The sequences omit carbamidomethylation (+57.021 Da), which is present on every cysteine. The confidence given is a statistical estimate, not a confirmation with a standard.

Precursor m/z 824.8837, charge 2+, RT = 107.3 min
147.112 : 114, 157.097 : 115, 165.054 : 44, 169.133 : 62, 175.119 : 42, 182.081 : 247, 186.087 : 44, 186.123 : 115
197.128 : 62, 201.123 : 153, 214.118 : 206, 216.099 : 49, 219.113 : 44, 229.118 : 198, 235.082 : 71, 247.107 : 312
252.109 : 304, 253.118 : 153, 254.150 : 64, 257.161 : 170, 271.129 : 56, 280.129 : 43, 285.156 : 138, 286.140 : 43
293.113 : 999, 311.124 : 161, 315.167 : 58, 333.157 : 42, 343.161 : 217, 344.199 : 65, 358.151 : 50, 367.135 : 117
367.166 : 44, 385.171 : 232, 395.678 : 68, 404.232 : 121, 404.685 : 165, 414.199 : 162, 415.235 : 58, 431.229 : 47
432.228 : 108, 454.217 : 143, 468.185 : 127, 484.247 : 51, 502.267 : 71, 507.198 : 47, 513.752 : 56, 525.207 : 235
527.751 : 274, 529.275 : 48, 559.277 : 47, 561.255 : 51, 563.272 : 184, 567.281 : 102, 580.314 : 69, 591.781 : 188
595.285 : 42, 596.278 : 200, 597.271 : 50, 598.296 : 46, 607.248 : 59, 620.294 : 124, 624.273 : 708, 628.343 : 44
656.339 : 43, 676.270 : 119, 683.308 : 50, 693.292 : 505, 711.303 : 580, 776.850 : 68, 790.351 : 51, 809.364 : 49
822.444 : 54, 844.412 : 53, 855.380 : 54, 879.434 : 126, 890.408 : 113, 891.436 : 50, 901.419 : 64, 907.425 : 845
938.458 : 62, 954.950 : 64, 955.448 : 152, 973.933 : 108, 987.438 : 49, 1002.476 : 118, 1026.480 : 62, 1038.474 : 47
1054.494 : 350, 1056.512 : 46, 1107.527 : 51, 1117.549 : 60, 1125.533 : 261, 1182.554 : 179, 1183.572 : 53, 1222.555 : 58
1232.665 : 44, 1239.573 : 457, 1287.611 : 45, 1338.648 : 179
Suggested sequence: NHDTGVSPVFAGGVEY
Estimated probability: 0.99
Not ruled out: nothing close
Modified residues: none
Calculated monoisotopic mass: 1647.7529 Da
Precursor error: -0.0 ppm
Species: Escherichia coli
Neutral mass: 1647.753 Da
Specificity: one end was not made by the enzyme
Order taken from the database: N1-H2
Assignments:
293.11  y2-H2O+
907.43  b9+
624.27  b6+
711.30  b7+
693.29  b7-H2O+
1239.57  b13+
1054.49  b10+
252.11  b2+
527.75  b10++
1125.53  b11+
182.08  y1+
525.21  b5+
343.16  internal GGVE
214.12  internal GGV
596.28  a6+
229.12  internal VE
591.78  b12++
563.27  b11++
1338.65  b14+
1182.55  b12+
404.69  b8++
311.12  y2+
201.12  internal VE-CO
454.22  b9++
285.16  internal AGGV
468.19  b4+
879.43  a9+
620.29  b13++
367.14  b3+
157.10  internal GV
890.41  b9-NH3+
235.08  b2-NH3+
395.68  b8-H2O++
344.20  internal PVF
938.46  y9+
197.13  internal PV
169.13  internal PV-CO
607.25  b6-NH3+
415.24  internal PVFA
1222.56  b13-NH3+
1107.53  b11-H2O+
790.35  b8-H2O+
683.31  a7+
529.28  internal PVFAGG
507.20  b5-H2O+
431.23  internal SPVF
219.11  internal FA
186.09  internal AGG
286.14  internal GVE
333.16  internal FAGG

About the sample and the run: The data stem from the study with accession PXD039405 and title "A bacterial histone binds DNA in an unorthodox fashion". Sample details: organism: Bdellovibrio bacteriovorus; material: cells; extract: whole cell extract; method: Q Exactive, HCD, 120 min gradient. Enzyme: trypsin. Precursors were fragmented using HCD.